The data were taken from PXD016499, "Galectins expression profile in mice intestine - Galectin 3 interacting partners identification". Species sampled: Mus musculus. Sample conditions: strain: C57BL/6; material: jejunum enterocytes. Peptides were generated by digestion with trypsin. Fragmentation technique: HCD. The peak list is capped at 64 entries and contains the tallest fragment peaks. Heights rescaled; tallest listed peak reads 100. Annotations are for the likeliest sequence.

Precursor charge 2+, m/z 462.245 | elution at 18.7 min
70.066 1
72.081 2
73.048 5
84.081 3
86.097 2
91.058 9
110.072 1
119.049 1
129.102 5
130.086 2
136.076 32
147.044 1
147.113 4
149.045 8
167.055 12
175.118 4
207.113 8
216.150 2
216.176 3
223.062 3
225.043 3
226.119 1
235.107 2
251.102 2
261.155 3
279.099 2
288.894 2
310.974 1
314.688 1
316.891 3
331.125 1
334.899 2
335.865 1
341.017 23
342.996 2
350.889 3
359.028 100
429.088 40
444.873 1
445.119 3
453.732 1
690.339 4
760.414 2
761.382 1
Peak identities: 84.081 -> imm(K-NH3), 86.097 -> imm(L/I), 129.102 -> y1-H2O, 130.086 -> y1-NH3, 136.076 -> imm(Y), 147.113 -> y1, 251.102 -> a2, 279.099 -> b2, 314.688 -> y5-NH3++, 453.732 -> precursor-NH3++, 760.414 -> y6
Sequence: YDQELKK (confidence 0.90)
Mods: none; Molecular formula: C41H66N10O14; Matched intensity: 17%; Bonds covered: 3 of 6; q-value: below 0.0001; From protein: Small ribosomal subunit protein uS7m (Mrps7, Q80X85); Residues: 64-70; Species: Mus musculus; Order not shown by the fragments: Q3-K6